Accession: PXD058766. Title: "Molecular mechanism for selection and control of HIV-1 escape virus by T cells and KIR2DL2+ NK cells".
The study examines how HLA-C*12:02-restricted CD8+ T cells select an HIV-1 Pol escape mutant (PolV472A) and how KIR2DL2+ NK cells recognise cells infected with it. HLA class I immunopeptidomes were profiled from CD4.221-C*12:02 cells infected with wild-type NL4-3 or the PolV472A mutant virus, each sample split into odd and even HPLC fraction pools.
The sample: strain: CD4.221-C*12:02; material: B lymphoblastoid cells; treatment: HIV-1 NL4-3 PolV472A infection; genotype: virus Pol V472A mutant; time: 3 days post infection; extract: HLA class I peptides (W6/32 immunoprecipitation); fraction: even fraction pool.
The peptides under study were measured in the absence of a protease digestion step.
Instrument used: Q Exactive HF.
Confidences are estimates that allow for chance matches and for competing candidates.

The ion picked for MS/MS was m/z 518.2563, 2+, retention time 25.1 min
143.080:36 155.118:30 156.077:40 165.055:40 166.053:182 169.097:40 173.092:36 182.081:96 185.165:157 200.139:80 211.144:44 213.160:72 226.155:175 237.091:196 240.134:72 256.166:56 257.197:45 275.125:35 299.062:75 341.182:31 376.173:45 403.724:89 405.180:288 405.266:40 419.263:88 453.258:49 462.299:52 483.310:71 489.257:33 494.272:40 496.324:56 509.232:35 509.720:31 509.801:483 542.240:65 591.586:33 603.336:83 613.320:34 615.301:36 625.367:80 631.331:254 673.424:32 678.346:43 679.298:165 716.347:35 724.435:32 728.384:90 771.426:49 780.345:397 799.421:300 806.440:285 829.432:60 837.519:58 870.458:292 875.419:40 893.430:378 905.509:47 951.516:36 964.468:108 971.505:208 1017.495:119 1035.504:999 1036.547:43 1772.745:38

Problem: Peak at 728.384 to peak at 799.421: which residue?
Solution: The gap comes to 71.037. The residue that fits is alanine (A), residue mass 71.037.

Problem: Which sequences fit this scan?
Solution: AALTHHPAAM(ox), 99%

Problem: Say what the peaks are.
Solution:
| m/z | ion |
|---|---|
| 143.080 | b2 |
| 166.053 | y1 |
| 173.092 | y2-CH4SO |
| 237.091 | y2 |
| 240.134 | int(PAA) |
| 256.166 | b3 |
| 341.182 | y4-CH4SO |
| 376.173 | int(THH) |
| 405.180 | y4 |
| 489.257 | int(LTHH) |
| 494.272 | b5 |
| 542.240 | y5 |
| 603.336 | a6 |
| 613.320 | b6-H2O |
| 615.301 | y6-CH4SO |
| 631.331 | b6 |
| 679.298 | y6 |
| 716.347 | y7-CH4SO |
| 728.384 | b7 |
| 771.426 | a8 |
| 780.345 | y7 |
| 799.421 | b8 |
| 829.432 | y8-CH4SO |
| 870.458 | b9 |
| 875.419 | y8-H2O |
| 893.430 | y8 |
| 964.468 | y9 |
| 1035.504 | precursor |

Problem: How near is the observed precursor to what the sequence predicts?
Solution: +1.3 ppm, based on a calculated m/z of 518.2557.

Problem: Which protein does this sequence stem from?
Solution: Cyclic AMP-responsive element-binding protein 5 (CREB5, Q02930, Homo sapiens), residues 238 to 247.

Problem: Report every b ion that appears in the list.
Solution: b2, b3, b5, b6, b7, b8 and b9.